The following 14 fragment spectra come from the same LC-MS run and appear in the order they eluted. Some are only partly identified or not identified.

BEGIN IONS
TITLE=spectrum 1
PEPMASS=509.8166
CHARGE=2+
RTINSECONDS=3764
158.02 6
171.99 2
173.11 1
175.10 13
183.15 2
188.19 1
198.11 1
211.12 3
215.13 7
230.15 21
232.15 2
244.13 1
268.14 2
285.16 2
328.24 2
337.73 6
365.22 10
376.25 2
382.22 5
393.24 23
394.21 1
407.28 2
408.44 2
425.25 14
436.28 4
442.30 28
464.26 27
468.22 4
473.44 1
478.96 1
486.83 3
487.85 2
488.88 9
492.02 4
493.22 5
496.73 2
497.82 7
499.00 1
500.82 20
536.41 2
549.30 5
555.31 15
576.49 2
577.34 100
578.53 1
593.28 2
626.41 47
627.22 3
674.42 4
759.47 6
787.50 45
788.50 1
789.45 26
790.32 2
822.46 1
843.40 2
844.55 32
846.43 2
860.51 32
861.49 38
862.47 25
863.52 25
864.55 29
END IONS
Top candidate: (tmt)-YALPLGR, 99%
Mods: a TMT 6/10/11-plex tag on the N-terminus | Error: +1.2 ppm | From protein: Small ribosomal subunit protein eS8 (RPS8, P62241) | Protein's organism: Homo sapiens
Assignments: 158.02 [y1-NH3], 175.10 [y1], 215.13 [y2-NH3], 232.15 [y2], 365.22 [a1], 393.24 [b1], 394.21 [b1 isotope], 425.25 [y4-NH3], 436.28 [a2], 442.30 [y4], 464.26 [b2], 500.82 [precursor-H2O^2+], 549.30 [a3], 555.31 [y5], 577.34 [b3], 578.53 [b3 isotope], 626.41 [y6], 627.22 [y6 isotope], 674.42 [b4], 759.47 [a5], 787.50 [b5], 788.50 [b5 isotope], 844.55 [b6]

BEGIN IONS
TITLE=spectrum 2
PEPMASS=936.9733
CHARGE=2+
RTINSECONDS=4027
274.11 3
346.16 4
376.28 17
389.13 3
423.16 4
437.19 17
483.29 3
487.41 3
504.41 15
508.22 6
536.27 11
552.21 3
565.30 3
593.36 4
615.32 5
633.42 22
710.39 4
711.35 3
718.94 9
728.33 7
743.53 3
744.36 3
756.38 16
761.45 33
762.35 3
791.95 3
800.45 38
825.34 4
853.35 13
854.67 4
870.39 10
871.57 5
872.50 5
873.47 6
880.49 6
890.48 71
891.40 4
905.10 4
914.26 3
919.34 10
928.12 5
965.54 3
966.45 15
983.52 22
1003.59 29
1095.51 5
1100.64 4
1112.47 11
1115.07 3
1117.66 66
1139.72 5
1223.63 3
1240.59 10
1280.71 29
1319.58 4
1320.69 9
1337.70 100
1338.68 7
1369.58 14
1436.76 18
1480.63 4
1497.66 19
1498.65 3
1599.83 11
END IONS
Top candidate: LC(cam)YVGYNIEQEQK(tmt), 99%
Mods: carbamidomethylation on C2 and a TMT 6/10/11-plex tag on K13 | Error: +1.6 ppm | From protein: Actin-related protein 2 (ACTR2, P61160) | Protein's organism: Homo sapiens
Assignments: 274.11 [b2], 376.28 [y1], 437.19 [b3], 487.41 [y2-NH3], 504.41 [y2], 508.22 [a4], 536.27 [b4], 565.30 [a5], 593.36 [b5], 615.32 [y3-H2O], 633.42 [y3], 718.94 [y10^2+], 728.33 [a6], 743.53 [y4-H2O], 756.38 [b6], 761.45 [y4], 762.35 [y4 isotope], 800.45 [y11^2+], 853.35 [b7-NH3], 870.39 [b7], 871.57 [b7 isotope], 873.47 [y5-NH3], 880.49 [y12^2+], 890.48 [y5], 891.40 [y5 isotope], 928.12 [precursor-H2O^2+], 965.54 [b8-H2O], 966.45 [b8-NH3], 983.52 [b8], 1003.59 [y6], 1095.51 [b9-NH3], 1100.64 [y7-NH3], 1112.47 [b9], 1117.66 [y7], 1223.63 [b10-NH3], 1240.59 [b10], 1280.71 [y8], 1320.69 [y9-NH3], 1337.70 [y9], 1338.68 [y9 isotope], 1369.58 [b11], 1436.76 [y10], 1480.63 [b12-NH3], 1497.66 [b12], 1498.65 [b12 isotope], 1599.83 [y11]

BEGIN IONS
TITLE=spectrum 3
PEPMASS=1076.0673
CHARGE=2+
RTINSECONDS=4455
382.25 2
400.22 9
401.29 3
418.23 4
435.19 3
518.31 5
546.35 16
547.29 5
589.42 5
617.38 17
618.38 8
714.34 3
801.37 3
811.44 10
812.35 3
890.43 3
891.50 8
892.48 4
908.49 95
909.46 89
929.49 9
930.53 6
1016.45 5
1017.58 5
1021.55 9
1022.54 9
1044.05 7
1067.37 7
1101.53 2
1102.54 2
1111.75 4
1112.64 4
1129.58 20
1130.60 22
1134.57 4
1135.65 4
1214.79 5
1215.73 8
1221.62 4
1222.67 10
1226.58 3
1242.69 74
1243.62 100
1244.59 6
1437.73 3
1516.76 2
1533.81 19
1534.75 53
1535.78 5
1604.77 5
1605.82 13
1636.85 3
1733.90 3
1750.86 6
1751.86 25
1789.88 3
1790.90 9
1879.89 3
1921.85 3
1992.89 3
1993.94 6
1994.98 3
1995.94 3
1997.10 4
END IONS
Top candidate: (tmt)-MGQAPSQ(deam)SLLPPAQDQPR, 35%; else (tmt)-MGQAPSQSLLPPAQDQPR as its M+1 isotope, 35%; else (tmt)-MGQAPSQSLLPPAQ(deam)DQPR, 15%
Either deamidation, or the instrument picked a heavier isotope.
From protein: Serine/arginine repetitive matrix protein 2 (SRRM2, Q9UQ35) | Protein's organism: Homo sapiens
Assignments (first sequence): 382.25 [y3-H2O], 400.22 [y3 or b2-H2O], 418.23 [b2], 518.31 [a3], 546.35 [b3], 547.29 [b3 isotope], 589.42 [a4], 617.38 [b4], 618.38 [b4 isotope], 801.37 [b6], 811.44 [y7], 812.35 [y7 isotope], 890.43 [y8-H2O], 891.50 [y8-NH3], 892.48 [y8-NH3 isotope], 908.49 [y8], 1017.58 [b8], 1021.55 [y9], 1102.54 [a9], 1112.64 [b9-H2O], 1130.60 [b9], 1134.57 [y10], 1215.73 [a10], 1221.62 [y11], 1226.58 [b10-NH3], 1243.62 [b10], 1244.59 [b10 isotope], 1516.76 [y14-H2O], 1534.75 [y14], 1535.78 [y14 isotope], 1605.82 [y15], 1636.85 [b14], 1751.86 [b15], 1790.90 [y17], 1879.89 [b16]

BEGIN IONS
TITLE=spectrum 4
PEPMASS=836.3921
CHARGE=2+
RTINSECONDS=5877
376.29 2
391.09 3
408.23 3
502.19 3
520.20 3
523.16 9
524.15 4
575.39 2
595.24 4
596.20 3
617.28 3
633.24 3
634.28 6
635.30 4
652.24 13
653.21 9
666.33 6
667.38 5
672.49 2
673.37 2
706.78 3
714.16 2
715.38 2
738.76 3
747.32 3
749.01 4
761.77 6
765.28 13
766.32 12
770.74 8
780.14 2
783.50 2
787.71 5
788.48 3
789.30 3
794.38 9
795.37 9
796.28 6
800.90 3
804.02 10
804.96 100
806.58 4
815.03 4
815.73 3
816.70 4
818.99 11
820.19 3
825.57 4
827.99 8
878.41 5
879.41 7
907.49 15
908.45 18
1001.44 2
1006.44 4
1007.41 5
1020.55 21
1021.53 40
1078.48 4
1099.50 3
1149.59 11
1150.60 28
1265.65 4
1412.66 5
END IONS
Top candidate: (tmt)-SDYAQLLEDM(ox)QN, 99%
Mods: a TMT 6/10/11-plex tag on the N-terminus and oxidation on M10 | Error: +2.1 ppm | From protein: V-type proton ATPase catalytic subunit A (ATP6V1A, P38606) | Protein's organism: Homo sapiens
Assignments: 391.09 [y3-NH3], 408.23 [y3], 523.16 [y4], 524.15 [y4 isotope], 595.24 [b3], 634.28 [y5-H2O], 652.24 [y5], 666.33 [b4], 747.32 [y6-H2O], 765.28 [y6], 794.38 [b5], 878.41 [y7], 907.49 [b6], 1006.44 [y8], 1020.55 [b7], 1149.59 [b8]

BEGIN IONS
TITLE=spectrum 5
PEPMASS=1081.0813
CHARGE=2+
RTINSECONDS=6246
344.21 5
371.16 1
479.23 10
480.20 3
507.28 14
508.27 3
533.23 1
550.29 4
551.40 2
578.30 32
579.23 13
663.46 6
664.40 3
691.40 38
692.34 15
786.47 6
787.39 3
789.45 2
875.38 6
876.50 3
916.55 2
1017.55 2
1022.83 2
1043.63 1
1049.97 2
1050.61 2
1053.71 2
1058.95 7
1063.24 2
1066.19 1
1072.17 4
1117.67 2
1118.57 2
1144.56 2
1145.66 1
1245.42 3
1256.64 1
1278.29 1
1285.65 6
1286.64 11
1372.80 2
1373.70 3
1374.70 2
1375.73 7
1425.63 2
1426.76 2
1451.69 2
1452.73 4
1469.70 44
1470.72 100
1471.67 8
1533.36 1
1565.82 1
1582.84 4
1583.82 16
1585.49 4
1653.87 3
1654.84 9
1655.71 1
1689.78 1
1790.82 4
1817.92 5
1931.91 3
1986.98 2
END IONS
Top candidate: (tmt)-NYALPSPATTEGGSLTPVR as its M+1 isotope, 99%
Mods: a TMT 6/10/11-plex tag on the N-terminus | From protein: Regulatory-associated protein of mTOR (RPTOR, Q8N122) | Protein's organism: Homo sapiens
Assignments: 344.21 [b1], 371.16 [y3], 479.23 [a2], 507.28 [b2], 508.27 [b2 isotope], 550.29 [a3], 578.30 [b3], 579.23 [b3 isotope], 663.46 [a4], 691.40 [b4], 692.34 [b4 isotope], 786.47 [y8], 787.39 [y8 isotope], 875.38 [b6], 876.50 [b6 isotope], 1144.56 [b9], 1145.66 [b9 isotope], 1285.65 [y13], 1372.80 [y14], 1374.70 [b11], 1452.73 [y15-NH3], 1469.70 [y15], 1470.72 [b13-H2O], 1565.82 [y16-NH3], 1582.84 [y16], 1653.87 [y17]

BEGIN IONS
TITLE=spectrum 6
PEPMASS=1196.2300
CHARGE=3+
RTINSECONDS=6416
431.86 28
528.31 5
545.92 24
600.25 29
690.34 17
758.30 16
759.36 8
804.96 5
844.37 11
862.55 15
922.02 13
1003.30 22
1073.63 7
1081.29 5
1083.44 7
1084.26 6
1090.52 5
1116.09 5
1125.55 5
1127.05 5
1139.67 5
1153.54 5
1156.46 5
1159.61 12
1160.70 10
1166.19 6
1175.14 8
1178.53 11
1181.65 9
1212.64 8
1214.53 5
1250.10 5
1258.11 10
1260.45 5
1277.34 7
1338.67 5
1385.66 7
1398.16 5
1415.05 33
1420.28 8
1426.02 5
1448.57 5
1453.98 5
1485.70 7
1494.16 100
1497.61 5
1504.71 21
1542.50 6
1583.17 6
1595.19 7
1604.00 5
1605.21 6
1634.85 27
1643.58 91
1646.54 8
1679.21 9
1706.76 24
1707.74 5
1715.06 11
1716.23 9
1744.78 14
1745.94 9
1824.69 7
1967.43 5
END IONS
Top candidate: (tmt)-APSDSAPGC(cam)SPC(cam)TGGLPAN(deam)IQLDIDGDRETER, 50%; else (tmt)-APSDSAPGC(cam)SPC(cam)TGGLPANIQ(deam)LDIDGDRETER, 30%; else anything else, 20%
The fragments leave the site open.
Assignments (first sequence): 431.86 [y7^2+], 545.92 [y9^2+], 600.25 [b4], 690.34 [y5], 758.30 [b6], 759.36 [b6 isotope], 844.37 [y7-H2O], 862.55 [y7], 922.02 [y16^2+], 1090.52 [y9], 1159.61 [b10], 1160.70 [b10 isotope], 1166.19 [y21^2+], 1214.53 [y22^2+], 1258.11 [y23^2+], 1415.05 [y26^2+], 1494.16 [y28^2+], 1595.19 [y30^2+], 1634.85 [y31-H2O^2+], 1643.58 [y31^2+], 1706.76 [b31^2+], 1744.78 [b16]

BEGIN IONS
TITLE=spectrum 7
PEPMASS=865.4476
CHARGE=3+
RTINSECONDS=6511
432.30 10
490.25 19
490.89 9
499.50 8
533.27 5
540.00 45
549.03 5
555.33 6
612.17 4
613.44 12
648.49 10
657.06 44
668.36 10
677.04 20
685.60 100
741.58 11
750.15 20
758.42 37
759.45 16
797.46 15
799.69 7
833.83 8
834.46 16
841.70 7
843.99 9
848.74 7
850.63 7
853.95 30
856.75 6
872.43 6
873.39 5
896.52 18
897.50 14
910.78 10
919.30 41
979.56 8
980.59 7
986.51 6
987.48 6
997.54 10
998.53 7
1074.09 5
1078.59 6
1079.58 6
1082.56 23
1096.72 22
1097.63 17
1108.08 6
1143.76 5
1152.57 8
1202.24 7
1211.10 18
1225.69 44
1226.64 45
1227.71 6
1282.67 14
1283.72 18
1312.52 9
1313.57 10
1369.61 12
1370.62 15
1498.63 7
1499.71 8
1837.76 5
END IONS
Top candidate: (tmt)-VPEIEVTVEGPNNNN(deam)PQTSAVR, 30%; else (tmt)-VPEIEVTVEGPN(deam)NNNPQTSAVR, 30%; else (tmt)-VPEIEVTVEGPNN(deam)NNPQTSAVR, 20%; else (tmt)-VPEIEVTVEGPNNN(deam)NPQTSAVR, 15%
The fragments leave the site open.
From protein: General transcription factor II-I (GTF2I, P78347) | Protein's organism: Homo sapiens
Assignments (first sequence): 432.30 [y4], 533.27 [y5], 555.33 [b3], 613.44 [b9^2+], 657.06 [y12^2+], 668.36 [b4], 685.60 [y13^2+], 750.15 [y14^2+], 758.42 [y7], 759.45 [y7 isotope], 797.46 [b5], 799.69 [y15^2+], 896.52 [b6], 919.30 [b15^2+], 979.56 [b7-H2O], 997.54 [b7], 998.53 [b7 isotope], 1078.59 [b8-H2O], 1096.72 [b8], 1097.63 [b8 isotope], 1211.10 [b21^2+], 1225.69 [b9], 1282.67 [b10], 1312.52 [y12], 1369.61 [y13], 1498.63 [y14], 1499.71 [y14 isotope]

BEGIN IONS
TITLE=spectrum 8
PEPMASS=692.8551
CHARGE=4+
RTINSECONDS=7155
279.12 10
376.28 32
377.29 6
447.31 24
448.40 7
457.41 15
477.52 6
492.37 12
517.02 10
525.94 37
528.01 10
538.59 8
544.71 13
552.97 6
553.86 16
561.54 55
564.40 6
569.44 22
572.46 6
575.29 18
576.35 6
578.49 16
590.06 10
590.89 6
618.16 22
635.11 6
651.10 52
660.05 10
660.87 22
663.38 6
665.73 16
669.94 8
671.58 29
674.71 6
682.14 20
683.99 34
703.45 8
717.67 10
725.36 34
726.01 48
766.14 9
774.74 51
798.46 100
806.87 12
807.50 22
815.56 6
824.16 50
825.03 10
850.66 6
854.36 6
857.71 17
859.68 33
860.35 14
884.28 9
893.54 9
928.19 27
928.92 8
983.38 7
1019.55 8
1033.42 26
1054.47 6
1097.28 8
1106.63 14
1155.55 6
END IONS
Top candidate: (tmt)-DWC(cam)YEATYSQLAHPIQQAK(tmt) as its M+1 isotope, 98%
Mods: a TMT 6/10/11-plex tag on the N-terminus, carbamidomethylation on C3 and a TMT 6/10/11-plex tag on K19 | From protein: Mitochondrial import inner membrane translocase subunit TIM44 (TIMM44, O43615) | Protein's organism: Homo sapiens
Assignments: 376.28 [y1], 377.29 [y1 isotope], 447.31 [y2], 448.40 [y2 isotope], 457.41 [y6^2+], 492.37 [b5^2+], 525.94 [y7^2+], 538.59 [y12^3+], 561.54 [y8^2+], 575.29 [y3], 576.35 [y3 isotope], 618.16 [y9^2+], 663.38 [a3], 682.14 [y10^2+], 725.36 [y11^2+], 798.46 [y5-H2O], 806.87 [y12^2+], 824.16 [b11^2+], 854.36 [b4], 857.71 [y13^2+], 859.68 [b12^2+], 928.19 [b13^2+], 983.38 [b5], 1033.42 [b15^2+ or y7-NH3], 1054.47 [b6], 1097.28 [b16^2+], 1155.55 [b7]

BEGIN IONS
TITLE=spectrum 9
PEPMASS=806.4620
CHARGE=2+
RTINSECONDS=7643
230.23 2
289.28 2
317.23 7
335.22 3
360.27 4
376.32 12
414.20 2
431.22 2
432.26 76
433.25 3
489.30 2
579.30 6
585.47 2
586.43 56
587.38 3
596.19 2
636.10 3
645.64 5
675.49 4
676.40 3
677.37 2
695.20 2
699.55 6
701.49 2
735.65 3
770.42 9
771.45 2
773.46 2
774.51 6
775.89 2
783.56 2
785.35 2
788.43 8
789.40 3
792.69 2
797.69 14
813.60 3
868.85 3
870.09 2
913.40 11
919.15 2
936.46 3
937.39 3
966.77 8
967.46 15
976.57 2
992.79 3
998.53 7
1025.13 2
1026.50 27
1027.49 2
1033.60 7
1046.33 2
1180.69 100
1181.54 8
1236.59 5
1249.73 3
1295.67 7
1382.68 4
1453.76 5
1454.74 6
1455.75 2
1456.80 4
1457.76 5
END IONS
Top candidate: (tmt)-SN(deam)FGYNIPLK(tmt), 95%
Mods: a TMT 6/10/11-plex tag on the N-terminus, deamidation on N2 and a TMT 6/10/11-plex tag on K10 | Error: +1.3 ppm | From protein: Proteasome subunit alpha type-3 (PSMA3, P25788) | Protein's organism: Homo sapiens
Assignments: 289.28 [a1], 317.23 [b1], 376.32 [y1], 414.20 [b2-H2O], 432.26 [b2], 433.25 [b2 isotope], 489.30 [y2], 579.30 [b3], 586.43 [y3], 587.38 [y3 isotope], 699.55 [y4], 797.69 [precursor-H2O^2+], 813.60 [y5], 913.40 [b6], 976.57 [y6], 998.53 [a7], 1026.50 [b7], 1027.49 [b7 isotope], 1033.60 [y7], 1180.69 [y8], 1181.54 [y8 isotope], 1236.59 [b9], 1295.67 [y9]

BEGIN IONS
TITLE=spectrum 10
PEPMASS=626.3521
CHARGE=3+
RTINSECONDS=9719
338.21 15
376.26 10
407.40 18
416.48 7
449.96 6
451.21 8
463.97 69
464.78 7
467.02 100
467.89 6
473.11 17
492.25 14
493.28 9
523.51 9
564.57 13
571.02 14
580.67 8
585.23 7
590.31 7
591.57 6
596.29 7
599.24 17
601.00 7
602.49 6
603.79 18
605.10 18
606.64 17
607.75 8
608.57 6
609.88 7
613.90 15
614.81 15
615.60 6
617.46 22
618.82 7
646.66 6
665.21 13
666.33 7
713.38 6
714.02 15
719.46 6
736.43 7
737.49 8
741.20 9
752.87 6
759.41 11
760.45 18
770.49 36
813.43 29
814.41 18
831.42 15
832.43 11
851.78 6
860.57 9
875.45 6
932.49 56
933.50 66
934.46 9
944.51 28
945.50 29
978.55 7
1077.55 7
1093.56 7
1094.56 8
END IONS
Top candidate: (tmt)-QTDLGSLPVADVLYR as its M+1 isotope, 85%; else anything else, 15%
Mods: a TMT 6/10/11-plex tag on the N-terminus | From protein: Isoform 5 of Probable E3 ubiquitin-protein ligase HECTD4 (HECTD4, Q9Y4D8-5) | Protein's organism: Homo sapiens
Assignments: 338.21 [y2], 451.21 [y3], 463.97 [b7-H2O^2+], 467.02 [y8^2+], 473.11 [b7^2+], 523.51 [y9^2+], 571.02 [b9^2+], 606.64 [b10^2+], 665.21 [y5], 666.33 [y5 isotope], 713.38 [b12^2+], 736.43 [y6], 813.43 [b6-H2O], 831.42 [b6], 932.49 [y8], 944.51 [b7]

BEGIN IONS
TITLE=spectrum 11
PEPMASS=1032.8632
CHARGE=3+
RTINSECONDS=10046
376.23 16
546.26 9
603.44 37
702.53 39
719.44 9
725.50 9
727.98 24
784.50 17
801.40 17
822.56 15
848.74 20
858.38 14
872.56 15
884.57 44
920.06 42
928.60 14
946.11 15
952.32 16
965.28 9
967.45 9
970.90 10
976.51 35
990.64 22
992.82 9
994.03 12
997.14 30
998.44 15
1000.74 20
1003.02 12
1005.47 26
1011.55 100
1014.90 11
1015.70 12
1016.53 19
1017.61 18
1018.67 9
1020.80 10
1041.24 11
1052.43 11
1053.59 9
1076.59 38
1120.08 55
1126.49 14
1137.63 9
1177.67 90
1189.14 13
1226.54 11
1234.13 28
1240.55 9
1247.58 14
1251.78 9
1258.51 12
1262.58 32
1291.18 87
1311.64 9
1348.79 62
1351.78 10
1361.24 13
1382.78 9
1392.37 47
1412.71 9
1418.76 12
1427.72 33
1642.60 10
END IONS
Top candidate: LEASDGGLDSAELAAELGMEHQAVVGAVK(tmt), 99%
Mods: a TMT 6/10/11-plex tag on K29 | Error: +1.0 ppm | From protein: Phenylalanine--tRNA ligase alpha subunit (FARSA, Q9Y285) | Protein's organism: Homo sapiens
Assignments: 376.23 [y1], 603.44 [y4], 702.53 [y5], 727.98 [y12^2+], 784.50 [y13^2+ or y6-NH3], 858.38 [b9], 872.56 [y7], 884.57 [y15^2+], 920.06 [y16^2+], 928.60 [y26^3+], 952.32 [y27^3+], 976.51 [y17^2+], 998.44 [b11-H2O], 1000.74 [y8], 1016.53 [b11], 1041.24 [y18^2+], 1076.59 [y19^2+], 1120.08 [y20^2+], 1137.63 [y9], 1177.67 [y21^2+], 1189.14 [b24-H2O^2+], 1234.13 [y22^2+], 1240.55 [b13-H2O], 1247.58 [b25^2+], 1258.51 [b13], 1262.58 [y23^2+], 1291.18 [y24^2+], 1311.64 [b27^2+ or b14-H2O], 1348.79 [y25^2+], 1361.24 [b28^2+], 1392.37 [y26^2+], 1418.76 [y27-H2O^2+], 1427.72 [y27^2+]

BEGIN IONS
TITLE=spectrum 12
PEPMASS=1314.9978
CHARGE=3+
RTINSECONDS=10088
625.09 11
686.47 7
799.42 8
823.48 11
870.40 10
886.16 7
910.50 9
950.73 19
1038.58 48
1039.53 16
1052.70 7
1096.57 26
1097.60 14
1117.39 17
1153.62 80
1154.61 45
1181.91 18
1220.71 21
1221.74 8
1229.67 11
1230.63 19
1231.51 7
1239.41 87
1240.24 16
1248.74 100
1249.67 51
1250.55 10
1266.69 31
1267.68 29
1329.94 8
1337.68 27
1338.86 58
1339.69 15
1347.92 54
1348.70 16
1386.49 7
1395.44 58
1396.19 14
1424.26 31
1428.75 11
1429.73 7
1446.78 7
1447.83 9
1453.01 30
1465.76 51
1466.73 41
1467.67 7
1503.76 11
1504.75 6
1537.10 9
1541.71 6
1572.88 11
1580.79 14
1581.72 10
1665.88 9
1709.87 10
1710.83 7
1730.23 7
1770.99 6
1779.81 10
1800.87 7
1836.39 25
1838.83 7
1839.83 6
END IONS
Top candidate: (tmt)-LSQQHSQPLPTGPGLEGFEEDGAALGPEAGEEVLPR as its M+1 isotope, 90%; else (tmt)-LSQQHSQ(deam)PLPTGPGLEGFEEDGAALGPEAGEEVLPR, 5%
Either deamidation, or the instrument picked a heavier isotope.
Mods: a TMT 6/10/11-plex tag on the N-terminus | From protein: Bromodomain-containing protein 1 (BRD1, O95696) | Protein's organism: Homo sapiens
Assignments (first sequence): 625.09 [b9^2+], 686.47 [b4], 799.42 [y7], 823.48 [b5], 870.40 [y8], 886.16 [b15^2+], 910.50 [b6], 950.73 [b16^2+], 1038.58 [b7], 1039.53 [b7 isotope], 1052.70 [b18^2+], 1096.57 [y10], 1097.60 [y10 isotope], 1117.39 [b19^2+], 1153.62 [y11], 1154.61 [y11 isotope], 1181.91 [b20^2+], 1239.41 [b21^2+], 1248.74 [b9 or y25^2+], 1266.69 [y12], 1337.68 [y13], 1338.86 [b24^2+], 1347.92 [y27^2+], 1395.44 [b25^2+], 1428.75 [b11-H2O], 1446.78 [b11], 1447.83 [y15-H2O], 1453.01 [y29^2+], 1465.76 [y15], 1466.73 [y15 isotope], 1503.76 [b12], 1504.75 [b12 isotope], 1537.10 [b28^2+], 1580.79 [y16], 1581.72 [y16 isotope], 1709.87 [y17], 1710.83 [y17 isotope], 1770.99 [b15], 1779.81 [b33^2+], 1836.39 [b34^2+], 1838.83 [y18], 1839.83 [y18 isotope]

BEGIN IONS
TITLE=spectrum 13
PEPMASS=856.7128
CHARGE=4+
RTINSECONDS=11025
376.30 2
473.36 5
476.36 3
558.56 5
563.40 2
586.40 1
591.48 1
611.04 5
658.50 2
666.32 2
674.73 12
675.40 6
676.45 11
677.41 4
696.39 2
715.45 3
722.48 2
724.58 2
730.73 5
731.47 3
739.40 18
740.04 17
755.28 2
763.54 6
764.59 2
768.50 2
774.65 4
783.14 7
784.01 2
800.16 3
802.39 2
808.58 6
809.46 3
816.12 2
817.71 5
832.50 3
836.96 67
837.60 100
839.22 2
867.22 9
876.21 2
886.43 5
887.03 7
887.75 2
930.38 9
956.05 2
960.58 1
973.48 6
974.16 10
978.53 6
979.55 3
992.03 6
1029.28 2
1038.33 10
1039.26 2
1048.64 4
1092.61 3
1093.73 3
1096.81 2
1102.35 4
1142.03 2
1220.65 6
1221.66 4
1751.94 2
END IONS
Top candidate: (tmt)-VFSISSQNQQESSVPEVPDVAHLPLEK(tmt) as its M+1 isotope, 95%
Mods: a TMT 6/10/11-plex tag on the N-terminus and a TMT 6/10/11-plex tag on K27 | From protein: PHD finger protein 20-like protein 1 (PHF20L1, A8MW92) | Protein's organism: Homo sapiens
Assignments: 376.30 [y1], 476.36 [b2], 558.56 [y13^3+], 658.50 [b4-H2O], 674.73 [y10^2+ or b10^2+], 676.45 [b4], 677.41 [b4 isotope], 715.45 [y4], 739.40 [b11^2+], 763.54 [b5], 764.59 [b5 isotope], 832.50 [b6-H2O], 836.96 [y13^2+], 867.22 [b14-H2O^2+], 886.43 [y14^2+], 930.38 [y15^2+], 973.48 [y16^2+], 978.53 [b7], 979.55 [b7 isotope], 1038.33 [y17^2+], 1092.61 [b8], 1102.35 [y18^2+], 1220.65 [b9], 1221.66 [b9 isotope]

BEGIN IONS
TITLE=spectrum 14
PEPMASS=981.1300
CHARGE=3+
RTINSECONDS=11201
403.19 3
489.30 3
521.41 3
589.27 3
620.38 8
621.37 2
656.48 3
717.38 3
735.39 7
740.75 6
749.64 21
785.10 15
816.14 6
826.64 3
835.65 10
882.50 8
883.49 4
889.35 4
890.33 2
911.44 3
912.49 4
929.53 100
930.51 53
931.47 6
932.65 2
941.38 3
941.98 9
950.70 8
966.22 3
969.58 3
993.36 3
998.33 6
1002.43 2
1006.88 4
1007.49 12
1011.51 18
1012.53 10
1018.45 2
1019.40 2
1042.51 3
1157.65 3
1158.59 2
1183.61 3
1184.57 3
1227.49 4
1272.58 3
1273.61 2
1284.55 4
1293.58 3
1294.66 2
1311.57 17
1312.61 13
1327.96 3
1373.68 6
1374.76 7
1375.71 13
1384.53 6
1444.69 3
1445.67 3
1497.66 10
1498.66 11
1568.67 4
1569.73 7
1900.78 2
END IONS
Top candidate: (tmt)-AGYVDFEN(deam)GQWATDDIPDDLNSIR, 90%
Mods: a TMT 6/10/11-plex tag on the N-terminus and deamidation on N8 | Error: +2.2 ppm | From protein: Double-stranded RNA-specific adenosine deaminase (ADAR, P55265) | Protein's organism: Homo sapiens
Assignments: 489.30 [y4], 521.41 [b3], 620.38 [b4], 621.37 [b4 isotope], 735.39 [b5], 749.64 [b11^2+], 785.10 [b12^2+], 816.14 [y14^2+], 835.65 [b13^2+], 882.50 [b6], 883.49 [b6 isotope], 911.44 [y8-H2O], 912.49 [y8-NH3], 929.53 [y8], 930.51 [y8 isotope], 941.38 [b15-H2O^2+], 966.22 [y17^2+], 1006.88 [b16^2+], 1011.51 [b7], 1012.53 [b7 isotope], 1042.51 [y9], 1157.65 [y10], 1158.59 [y10 isotope], 1183.61 [b9], 1184.57 [b9 isotope], 1272.58 [y11], 1273.61 [y11 isotope], 1293.58 [b10-H2O], 1311.57 [b10], 1312.61 [b10 isotope], 1373.68 [y12], 1444.69 [y13], 1445.67 [y13 isotope], 1497.66 [b11], 1498.66 [b11 isotope], 1568.67 [b12]

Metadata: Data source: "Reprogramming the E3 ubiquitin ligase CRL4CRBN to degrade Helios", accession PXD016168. Sample species: Homo sapiens. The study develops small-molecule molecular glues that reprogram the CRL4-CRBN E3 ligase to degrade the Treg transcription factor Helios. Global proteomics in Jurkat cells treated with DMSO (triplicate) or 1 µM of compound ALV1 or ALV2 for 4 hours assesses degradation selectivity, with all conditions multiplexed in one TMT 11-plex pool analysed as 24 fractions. Sample details: run type: fraction series; strain: Jurkat; material: cells; health: T-cell acute lymphoblastic leukemia cell line; time: 4 hours; tmt channels: vehicle (DMSO) x3, ALV1 1 µM, ALV2 1 µM; fraction: 3. Proteins were subjected to digestion with trypsin. The mass spectrometer used was Orbitrap Fusion Lumos, with CID as the fragmentation method. Fragment masses are of low resolution, good to about 0.5 m/z.